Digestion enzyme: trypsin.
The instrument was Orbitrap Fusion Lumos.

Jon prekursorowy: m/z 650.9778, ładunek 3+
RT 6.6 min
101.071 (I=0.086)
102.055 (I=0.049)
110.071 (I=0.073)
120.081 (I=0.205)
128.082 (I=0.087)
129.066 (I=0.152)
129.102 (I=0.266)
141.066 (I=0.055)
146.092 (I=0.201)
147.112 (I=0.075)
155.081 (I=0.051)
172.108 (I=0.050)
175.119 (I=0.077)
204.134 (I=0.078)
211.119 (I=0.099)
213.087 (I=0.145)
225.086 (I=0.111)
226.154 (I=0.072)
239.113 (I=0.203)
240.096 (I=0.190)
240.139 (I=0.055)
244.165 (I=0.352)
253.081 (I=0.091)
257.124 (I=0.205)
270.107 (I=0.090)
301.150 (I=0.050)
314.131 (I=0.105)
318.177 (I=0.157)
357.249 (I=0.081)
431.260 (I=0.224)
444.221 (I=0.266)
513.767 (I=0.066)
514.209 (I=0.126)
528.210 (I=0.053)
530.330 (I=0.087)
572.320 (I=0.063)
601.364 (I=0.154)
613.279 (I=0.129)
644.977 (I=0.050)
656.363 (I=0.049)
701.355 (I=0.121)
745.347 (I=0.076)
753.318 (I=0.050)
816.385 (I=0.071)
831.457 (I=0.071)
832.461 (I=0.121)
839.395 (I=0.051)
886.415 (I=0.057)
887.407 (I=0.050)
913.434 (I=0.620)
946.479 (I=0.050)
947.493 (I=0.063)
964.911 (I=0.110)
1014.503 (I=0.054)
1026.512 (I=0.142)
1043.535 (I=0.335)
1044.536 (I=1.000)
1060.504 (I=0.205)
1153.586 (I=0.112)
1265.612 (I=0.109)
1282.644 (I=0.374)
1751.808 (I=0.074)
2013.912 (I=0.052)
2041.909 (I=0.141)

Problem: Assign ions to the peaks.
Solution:
| m/z | ion |
|---|---|
| 913.434 | y8 |
| 444.221 | y4 |
| 1060.504 | y9 |
| 120.081 | immonium F |
| 701.355 | y6 |
| 270.107 | int(PGD) |
| 101.071 | a1 |
| 175.119 | y1 |
| 745.347 | b13-H2O++ |
| 1751.808 | y15 |
| 816.385 | y7 |
| 572.320 | y5 |
| 644.977 | precursor-H2O+++ |
| 172.108 | a2 |
| 102.055 | immonium E |

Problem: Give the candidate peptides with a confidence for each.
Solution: QADFTAEKFPDEKPGDR 0.99

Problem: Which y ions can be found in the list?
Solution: y1, y4, y5, y6, y7, y8, y9 and y15.

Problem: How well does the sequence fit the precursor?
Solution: From the calculated m/z, 650.9779, an error of -0.2 ppm follows.

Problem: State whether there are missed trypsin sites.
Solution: Total missed: 1 (after K8).